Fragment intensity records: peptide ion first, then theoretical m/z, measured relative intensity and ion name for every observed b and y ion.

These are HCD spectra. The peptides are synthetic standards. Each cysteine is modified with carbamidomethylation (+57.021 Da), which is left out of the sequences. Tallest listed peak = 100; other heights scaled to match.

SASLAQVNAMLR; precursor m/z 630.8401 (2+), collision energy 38
159.076 ... 33 <b2>
175.119 ... 44 <y1>
246.108 ... 36 <b3>
288.203 ... 14 <y2>
359.193 ... 2 <b4>
419.243 ... 8 <y3>
430.230 ... 3 <b5>
490.281 ... 12 <y4>
604.324 ... 50 <y5>
703.392 ... 59 <y6>
831.451 ... 59 <y7>
902.488 ... 100 <y8>
1015.572 ... 13 <y9>
1102.604 ... 14 <y10>

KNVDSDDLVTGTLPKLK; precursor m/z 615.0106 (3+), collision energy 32
147.113 ... 7 <y1>
243.145 ... 2 <b2>
260.197 ... 9 <y2>
299.718 ... 1 <y5²⁺>
342.214 ... 6 <b3>
350.242 ... 1 <y6²⁺>
378.753 ... 5 <y7²⁺>
387.667 ... 6 <b7²⁺>
388.292 ... 4 <y3>
429.276 ... 22 <y8²⁺>
444.209 ... 3 <b8²⁺>
457.241 ... 7 <b4>
478.811 ... 4 <y9²⁺>
485.345 ... 84 <y4>
493.743 ... 2 <b9²⁺>
544.273 ... 11 <b5>
598.429 ... 12 <y5>
623.302 ... 1 <b12²⁺>
659.299 ... 8 <b6>
699.476 ... 14 <y6>
756.498 ... 54 <y7>
774.326 ... 83 <b7>
800.943 ... 1 <y15²⁺>
848.959 ... 1 <b16²⁺>
857.545 ... 100 <y8>
887.411 ... 93 <b8>
956.614 ... 13 <y9>
986.479 ... 21 <b9>
1087.527 ... 1 <b10>
1245.596 ... 1 <b12>

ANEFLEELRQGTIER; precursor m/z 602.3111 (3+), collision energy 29
175.119 ... 6 <y1>
186.087 ... 24 <b2>
315.130 ... 13 <b3>
430.241 ... 5 <y7²⁺>
462.198 ... 2 <b4>
486.783 ... 14 <y8²⁺>
551.304 ... 19 <y9²⁺>
575.315 ... 2 <y5>
615.826 ... 62 <y10²⁺>
672.367 ... 100 <y11²⁺>
703.373 ... 3 <y6>
745.902 ... 80 <y12²⁺>
810.423 ... 70 <y13²⁺>
815.907 ... 1 <b14²⁺>
867.444 ... 7 <y14²⁺>

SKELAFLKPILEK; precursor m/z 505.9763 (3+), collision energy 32
147.113 ... 31 <y1>
216.134 ... 29 <b2>
276.155 ... 15 <y2>
300.192 ... 22 <y5²⁺>
345.177 ... 14 <b3>
364.239 ... 6 <y6²⁺>
389.239 ... 24 <y3>
420.781 ... 3 <y7²⁺>
458.261 ... 8 <b4>
494.315 ... 15 <y8²⁺>
502.324 ... 8 <y4>
507.803 ... 2 <b9²⁺>
529.298 ... 14 <b5>
529.834 ... 23 <y9²⁺>
564.345 ... 3 <b10²⁺>
586.376 ... 22 <y10²⁺>
599.376 ... 100 <y5>
620.887 ... 1 <b11²⁺>
650.897 ... 59 <y11²⁺>
676.366 ... 19 <b6>
685.408 ... 2 <b12²⁺>
714.945 ... 4 <y12²⁺>
727.471 ... 24 <y6>
789.451 ... 13 <b7>
840.555 ... 14 <y7>
917.545 ... 2 <b8>
987.624 ... 9 <y8>
1058.661 ... 8 <y9>

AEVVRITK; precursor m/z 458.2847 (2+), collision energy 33
147.113 ... 35 <y1>
201.087 ... 48 <b2>
248.160 ... 10 <y2>
300.155 ... 8 <b3>
358.245 ... 17 <y6²⁺>
422.766 ... 12 <y7²⁺>
517.346 ... 15 <y4>
555.325 ... 12 <b5>
616.414 ... 50 <y5>
668.409 ... 4 <b6>
715.482 ... 100 <y6>
769.457 ... 10 <b7>
844.525 ... 17 <y7>